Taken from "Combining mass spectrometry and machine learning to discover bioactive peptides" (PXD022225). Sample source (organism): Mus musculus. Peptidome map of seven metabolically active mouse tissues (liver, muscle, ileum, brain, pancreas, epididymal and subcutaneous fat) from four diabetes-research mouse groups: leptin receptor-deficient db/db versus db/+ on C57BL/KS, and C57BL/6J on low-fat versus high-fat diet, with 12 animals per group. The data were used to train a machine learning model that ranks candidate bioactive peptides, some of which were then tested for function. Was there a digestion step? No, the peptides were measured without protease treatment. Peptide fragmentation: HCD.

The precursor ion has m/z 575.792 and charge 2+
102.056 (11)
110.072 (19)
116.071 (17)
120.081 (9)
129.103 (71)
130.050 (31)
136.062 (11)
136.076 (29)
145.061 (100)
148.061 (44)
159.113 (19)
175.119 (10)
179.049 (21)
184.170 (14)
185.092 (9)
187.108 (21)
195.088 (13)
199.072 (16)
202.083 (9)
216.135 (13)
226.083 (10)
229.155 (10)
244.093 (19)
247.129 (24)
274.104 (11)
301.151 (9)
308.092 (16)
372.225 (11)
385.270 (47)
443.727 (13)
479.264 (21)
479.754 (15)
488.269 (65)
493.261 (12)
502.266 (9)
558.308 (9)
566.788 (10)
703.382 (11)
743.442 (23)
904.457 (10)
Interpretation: [Acetyl]-SSKKMVNSVE
Certainty: fair
Precursor neutral mass: 1149.569 Da
Ions assigned: 102.056 a1, 130.050 b1, 148.061 y1, 199.072 b2-H2O, 247.129 y2, 301.151 internal VNS, 443.727 b8-H2O^2+, 493.261 b9-H2O^2+, 502.266 b9^2+, 566.788 parent-H2O^2+, 703.382 b6, 904.457 b8